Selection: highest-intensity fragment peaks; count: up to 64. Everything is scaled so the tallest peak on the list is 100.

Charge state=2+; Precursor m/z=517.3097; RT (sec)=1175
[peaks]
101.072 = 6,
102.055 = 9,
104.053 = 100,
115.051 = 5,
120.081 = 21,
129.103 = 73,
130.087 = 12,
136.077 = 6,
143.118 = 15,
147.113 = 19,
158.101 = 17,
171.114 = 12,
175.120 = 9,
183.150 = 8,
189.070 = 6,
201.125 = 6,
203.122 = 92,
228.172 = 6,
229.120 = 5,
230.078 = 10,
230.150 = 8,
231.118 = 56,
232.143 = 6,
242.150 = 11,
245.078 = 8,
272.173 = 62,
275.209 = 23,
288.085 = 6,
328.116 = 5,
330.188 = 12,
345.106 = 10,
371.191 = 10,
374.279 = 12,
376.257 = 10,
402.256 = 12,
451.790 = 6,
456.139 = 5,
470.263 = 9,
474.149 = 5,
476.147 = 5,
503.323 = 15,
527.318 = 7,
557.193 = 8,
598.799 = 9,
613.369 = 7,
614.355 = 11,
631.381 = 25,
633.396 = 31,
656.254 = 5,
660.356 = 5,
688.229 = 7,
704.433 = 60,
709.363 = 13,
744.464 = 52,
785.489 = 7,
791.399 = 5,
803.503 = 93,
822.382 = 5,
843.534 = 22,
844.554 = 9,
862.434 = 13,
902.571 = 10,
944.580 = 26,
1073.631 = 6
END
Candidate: MVVAGTVTKK, 99%
Elemental formula: C45H84N12O13S; Error: +4.5 ppm; Intensity explained: 56%; Bonds covered: 7 of 9; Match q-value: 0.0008; Protein match: NADH-quinone oxidoreductase subunit B (nuoB, A0A6N7IQ60); Protein positions: 69-78; Neutral mass: 1032.605 Da; Order taken from the database: G5-V7
Peak annotations:
| m/z | ion |
|---|---|
| 104.05 | imm M |
| 129.10 | y1-18 |
| 130.09 | y1-17 |
| 143.12 | internal VA-28 |
| 147.11 | y1 |
| 171.11 | internal VA |
| 201.13 | internal TV |
| 203.12 | a2 |
| 230.15 | internal TK |
| 231.12 | b2 |
| 275.21 | y2 |
| 330.19 | b3 |
| 376.26 | y3 |
| 402.26 | y8^2+ |
| 451.79 | y9^2+ |
| 633.40 | y6 |
| 704.43 | y7 |
| 785.49 | y8-18 |
| 803.50 | y8 |
| 902.57 | y9 |

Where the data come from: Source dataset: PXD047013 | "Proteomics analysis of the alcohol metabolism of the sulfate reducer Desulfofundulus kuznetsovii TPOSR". The biological material was derived from Desulfofundulus sp. TPOSR. Protease: trypsin. Spectra from Orbitrap Exploris 480, fragmentation method HCD.